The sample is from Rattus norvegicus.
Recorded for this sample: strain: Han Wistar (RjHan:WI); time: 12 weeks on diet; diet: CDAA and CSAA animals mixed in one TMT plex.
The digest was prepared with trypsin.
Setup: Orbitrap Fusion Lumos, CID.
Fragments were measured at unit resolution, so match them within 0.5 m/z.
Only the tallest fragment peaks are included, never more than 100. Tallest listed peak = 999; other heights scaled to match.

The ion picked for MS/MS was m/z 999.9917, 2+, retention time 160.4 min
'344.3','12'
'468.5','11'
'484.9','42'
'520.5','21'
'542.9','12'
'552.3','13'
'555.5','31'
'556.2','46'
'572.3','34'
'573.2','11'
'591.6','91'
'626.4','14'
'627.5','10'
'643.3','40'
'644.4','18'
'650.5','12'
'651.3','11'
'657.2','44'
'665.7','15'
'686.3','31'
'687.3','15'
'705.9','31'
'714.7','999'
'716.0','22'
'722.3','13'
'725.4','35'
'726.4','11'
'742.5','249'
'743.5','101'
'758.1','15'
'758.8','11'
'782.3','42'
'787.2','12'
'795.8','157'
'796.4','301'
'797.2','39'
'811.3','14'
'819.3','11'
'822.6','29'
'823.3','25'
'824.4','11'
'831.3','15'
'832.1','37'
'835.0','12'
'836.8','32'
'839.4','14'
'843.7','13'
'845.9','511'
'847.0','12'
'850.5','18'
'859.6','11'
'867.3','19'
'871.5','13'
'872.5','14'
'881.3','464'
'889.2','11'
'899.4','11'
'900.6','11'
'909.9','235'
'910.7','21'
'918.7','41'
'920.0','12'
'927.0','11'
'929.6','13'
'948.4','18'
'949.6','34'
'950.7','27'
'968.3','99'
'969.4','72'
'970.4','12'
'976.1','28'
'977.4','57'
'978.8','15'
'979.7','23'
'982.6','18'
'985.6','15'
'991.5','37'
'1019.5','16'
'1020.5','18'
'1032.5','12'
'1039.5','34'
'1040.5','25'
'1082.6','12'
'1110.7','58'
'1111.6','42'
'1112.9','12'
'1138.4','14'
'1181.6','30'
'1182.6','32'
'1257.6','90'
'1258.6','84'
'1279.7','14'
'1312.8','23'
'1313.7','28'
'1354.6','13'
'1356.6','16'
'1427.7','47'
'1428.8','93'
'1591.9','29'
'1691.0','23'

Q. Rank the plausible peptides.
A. [TMT6plex]-RGEAVPEAAAMDYVAGY
Assignment confidence: 98%

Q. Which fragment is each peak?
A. 591.6 b10^2; 643.3 b4; 644.4 b4 iso1; 714.7 b12^2; 725.4 b5-17; 726.4 b5-17 iso1; 742.5 b5; 743.5 b5 iso1; 795.8 b13^2; 822.6 b6-17; 845.9 b14^2; 881.3 b15^2; 909.9 b16^2; 1039.5 b8; 1040.5 b8 iso1; 1110.7 b9; 1111.6 b9 iso1; 1181.6 b10; 1257.6 y12; 1258.6 y12 iso1; 1312.8 b11

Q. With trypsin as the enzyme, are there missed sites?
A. 1, after R1.